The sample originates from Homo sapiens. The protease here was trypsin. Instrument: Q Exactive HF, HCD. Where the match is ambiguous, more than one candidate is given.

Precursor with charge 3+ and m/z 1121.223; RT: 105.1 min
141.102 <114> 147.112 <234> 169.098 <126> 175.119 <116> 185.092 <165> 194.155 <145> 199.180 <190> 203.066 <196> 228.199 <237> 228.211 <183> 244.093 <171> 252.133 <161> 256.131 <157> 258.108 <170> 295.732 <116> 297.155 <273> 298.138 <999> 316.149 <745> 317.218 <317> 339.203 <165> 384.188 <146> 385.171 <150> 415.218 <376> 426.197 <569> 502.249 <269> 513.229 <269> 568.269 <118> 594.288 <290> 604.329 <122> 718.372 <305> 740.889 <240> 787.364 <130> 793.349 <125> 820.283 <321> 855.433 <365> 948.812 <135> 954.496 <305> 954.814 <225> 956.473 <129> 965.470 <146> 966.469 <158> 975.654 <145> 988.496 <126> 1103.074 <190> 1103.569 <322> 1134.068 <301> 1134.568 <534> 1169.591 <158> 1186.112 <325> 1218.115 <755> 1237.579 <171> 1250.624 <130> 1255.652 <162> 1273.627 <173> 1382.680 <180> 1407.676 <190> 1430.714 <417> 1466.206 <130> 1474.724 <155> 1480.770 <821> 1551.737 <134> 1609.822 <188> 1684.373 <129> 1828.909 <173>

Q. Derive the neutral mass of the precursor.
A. 3360.647 Da = 3 × (m/z − 1.00728).

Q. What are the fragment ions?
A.
  147.112 y1+ +K
  317.218 y3+ +GI
  604.329 y6+ +ATD
  718.372 y7+ +N
  855.433 y8+ +H
  954.496 y9+ +V
  1255.652 y12+ +TTV
  1480.770 y14+ +PQ
  740.889 y14++
  1609.822 y15+ +E
  1134.068 y21++
  1169.591 y22++ +A
  1218.115 y23++ +P
  1430.714 y27++
  203.066 b2+ +N(deam)S
  316.149 b3+ +L
  415.218 b4+ +V
  502.249 b5+ +S
  1551.737 b30++
  1186.112 y23-CH4SO++
  1273.627 y24-H2O++
  298.138 b3-H2O+
  141.102 int(PA-CO)
  169.098 int(PA)
  185.092 int(SP)
  256.131 int(SPA)
  258.108 int(QE)
  297.155 int(PAQ)
  339.203 int(PLQ)
  384.188 int(SPAQ)
  426.197 int(PAQE)
  594.288 int(PAQEPA)
  1134.568 y21++ isotope

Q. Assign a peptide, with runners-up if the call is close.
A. {"N(deam)SLVSPAQEPAPLQTAM(ox)EPQTTVVHNATDGIK": "95%"}

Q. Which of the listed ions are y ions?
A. y1, y3, y6, y7, y8, y9, y12, y14, y15, y21, y22, y23 and y27.

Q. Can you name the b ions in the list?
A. b2, b3, b4, b5 and b30.

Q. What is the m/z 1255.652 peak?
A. The ion at m/z 1255.652 is y12+, corresponding to the last 12 residues (TTVVHNATDGIK), charge 1+.